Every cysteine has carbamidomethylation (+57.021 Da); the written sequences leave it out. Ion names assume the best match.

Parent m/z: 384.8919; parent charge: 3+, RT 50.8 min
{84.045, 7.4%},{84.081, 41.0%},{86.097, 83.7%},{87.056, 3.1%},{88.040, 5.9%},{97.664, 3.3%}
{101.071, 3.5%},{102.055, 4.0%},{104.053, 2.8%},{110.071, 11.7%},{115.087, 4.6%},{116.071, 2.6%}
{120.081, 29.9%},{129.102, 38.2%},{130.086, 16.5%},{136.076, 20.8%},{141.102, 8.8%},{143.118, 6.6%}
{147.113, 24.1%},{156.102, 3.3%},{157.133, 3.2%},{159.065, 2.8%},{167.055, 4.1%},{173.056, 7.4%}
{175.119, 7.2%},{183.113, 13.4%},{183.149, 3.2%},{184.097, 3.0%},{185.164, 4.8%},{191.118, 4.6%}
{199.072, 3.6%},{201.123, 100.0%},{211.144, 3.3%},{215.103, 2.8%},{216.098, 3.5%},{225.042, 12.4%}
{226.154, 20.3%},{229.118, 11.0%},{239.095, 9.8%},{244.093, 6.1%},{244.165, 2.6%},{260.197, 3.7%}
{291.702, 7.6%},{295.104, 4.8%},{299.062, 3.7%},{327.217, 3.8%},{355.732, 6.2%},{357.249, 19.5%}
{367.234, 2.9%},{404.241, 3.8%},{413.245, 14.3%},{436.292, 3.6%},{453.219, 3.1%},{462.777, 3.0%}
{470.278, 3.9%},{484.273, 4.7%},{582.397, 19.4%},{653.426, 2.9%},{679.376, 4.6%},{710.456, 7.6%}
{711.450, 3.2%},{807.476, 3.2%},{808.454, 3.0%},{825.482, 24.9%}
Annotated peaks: no ion series assigned
Best candidate: unassigned
Observed mass: 1151.654 Da

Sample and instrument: Recorded for this sample: organism: Homo sapiens; material: dental calculus (archaeological). Enzyme: trypsin. MS/MS on Q Exactive Plus, fragmentation by HCD.